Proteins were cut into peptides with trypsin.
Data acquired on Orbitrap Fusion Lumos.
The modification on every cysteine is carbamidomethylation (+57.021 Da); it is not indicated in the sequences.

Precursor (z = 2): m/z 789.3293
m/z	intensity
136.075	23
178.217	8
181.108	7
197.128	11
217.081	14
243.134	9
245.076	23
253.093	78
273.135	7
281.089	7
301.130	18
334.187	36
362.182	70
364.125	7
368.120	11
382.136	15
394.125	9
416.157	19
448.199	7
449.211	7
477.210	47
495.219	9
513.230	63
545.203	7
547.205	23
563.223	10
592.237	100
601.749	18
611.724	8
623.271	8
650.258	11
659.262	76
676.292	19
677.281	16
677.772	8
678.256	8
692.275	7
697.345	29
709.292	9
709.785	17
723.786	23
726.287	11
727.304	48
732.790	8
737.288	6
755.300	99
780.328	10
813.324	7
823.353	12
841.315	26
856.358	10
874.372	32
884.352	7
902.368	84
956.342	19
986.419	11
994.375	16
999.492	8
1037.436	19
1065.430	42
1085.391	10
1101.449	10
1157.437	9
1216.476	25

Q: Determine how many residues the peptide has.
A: 12 amino acid residues.

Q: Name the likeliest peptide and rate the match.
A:
1. (pyro)-QLHDDYFYHDEL (confidence 0.99)

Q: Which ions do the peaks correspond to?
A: 136.075: Y immonium, 197.128: a2+, 217.081: int DE-CO, 243.134: y2-H2O+, 245.076: int DE, 253.093: int HD, 273.135: int YH-CO, 301.130: int YH, 334.187: a3+, 362.182: b3+, 364.125: int HDE-H2O, 368.120: int HDD, 382.136: int HDE, 394.125: int DDY, 416.157: int YHD, 448.199: int FYH, 449.211: a4+, 477.210: b4+, 495.219: y4-H2O+, 513.230: y4+, 545.203: int YHDE, 563.223: int FYHD, 592.237: b5+, 601.749: b9++, 650.258: b10-H2O++, 659.262: b10++, 676.292: y5+, 723.786: b11++, 727.304: a6+, 737.288: b6-H2O+, 755.300: b6+, 780.328: precursor-H2O++, 874.372: a7+, 884.352: b7-H2O+, 902.368: b7+, 986.419: y7+, 1037.436: a8+, 1065.430: b8+, 1101.449: y8+, 1216.476: y9+

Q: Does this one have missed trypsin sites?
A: Zero missed sites.

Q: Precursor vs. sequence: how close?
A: Calculation gives m/z 789.3308, hence an error of -1.9 ppm.

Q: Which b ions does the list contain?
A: b3, b4, b5, b6, b7, b8, b9, b10 and b11.